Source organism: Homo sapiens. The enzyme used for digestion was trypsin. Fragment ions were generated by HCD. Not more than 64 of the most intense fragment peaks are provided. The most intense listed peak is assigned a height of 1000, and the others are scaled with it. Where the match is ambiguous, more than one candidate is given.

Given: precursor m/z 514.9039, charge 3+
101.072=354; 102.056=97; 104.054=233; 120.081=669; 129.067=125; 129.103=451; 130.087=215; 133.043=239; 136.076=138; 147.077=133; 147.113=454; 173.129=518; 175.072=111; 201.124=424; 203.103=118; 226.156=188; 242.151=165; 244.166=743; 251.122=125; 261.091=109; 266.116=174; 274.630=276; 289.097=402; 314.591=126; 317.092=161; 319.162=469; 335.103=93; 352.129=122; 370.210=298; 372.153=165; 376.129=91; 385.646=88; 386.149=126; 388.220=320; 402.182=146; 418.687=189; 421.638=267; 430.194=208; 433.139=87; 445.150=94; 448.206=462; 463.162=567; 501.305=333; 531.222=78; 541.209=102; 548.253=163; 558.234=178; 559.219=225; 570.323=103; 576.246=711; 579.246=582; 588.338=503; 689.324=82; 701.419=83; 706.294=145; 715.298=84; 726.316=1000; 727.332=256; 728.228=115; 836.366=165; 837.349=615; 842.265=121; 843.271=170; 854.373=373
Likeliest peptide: SSC(+57.02)QIIQFMEGDK
Estimated probability: 99%
Elemental formula: C64H103N17O23S2 | Precursor mass error: +2.9 ppm | Explained intensity: 62% | Bond coverage: 10 of 12 | Source protein: DDB1- and CUL4-associated factor 8 (DCAF8, Q5TAQ9) | Protein positions: 465-477 | Species: Homo sapiens
Assignments: y(1) +K at 147.113; y(3) +GD at 319.162; y(4) +E at 448.206; y(5) +M at 579.246; y(6) +F at 726.316; y(7) +Q at 854.373; b(2) +SS at 175.072; b(3) +C(+57.02) at 335.103; b(4) +Q at 463.162; b(5) +I at 576.246; b(6) +I at 689.324; y(1)-H2O at 129.103; y(1)-NH3 at 130.087; y(4)-H2O at 430.194; y(7)-H2O at 836.366; y(7)-NH3 at 837.349; y(7)-H2O(2+) at 418.687; b(3)-H2O at 317.092; b(4)-H2O at 445.150; b(5)-H2O at 558.234; b(5)-NH3 at 559.219; a(2) at 147.077; a(5) at 548.253; int QI at 242.151; int ME at 261.091; int C(+57.02)Q at 289.097; int SC(+57.02)Q at 376.129; int C(+57.02)QI at 402.182; int MEGD at 433.139; immonium Q at 101.072; immonium E at 102.056; immonium M at 104.054; immonium F at 120.081; immonium C(cam) at 133.043